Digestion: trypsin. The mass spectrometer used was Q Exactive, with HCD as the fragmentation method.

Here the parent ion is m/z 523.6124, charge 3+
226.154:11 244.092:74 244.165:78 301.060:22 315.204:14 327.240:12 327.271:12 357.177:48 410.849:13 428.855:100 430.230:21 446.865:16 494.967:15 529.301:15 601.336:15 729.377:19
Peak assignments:
  244.17 y2
  315.20 y3
  430.23 y4
  529.30 y5
  729.38 y7
  244.09 b2
  357.18 b3
  226.15 y2-H2O
What it could be:
1) DQLIADLAEAVDAPK - confident
Molecular formula: C68H113N17O25
Monoisotopic mass: 1567.8094 Da
Precursor error: +3.8 ppm
Bonds covered: 7 of 14
Measured neutral mass: 1567.815 Da
Order not shown by the fragments: D1-Q2, I4-A8, E9-A10, P14-K15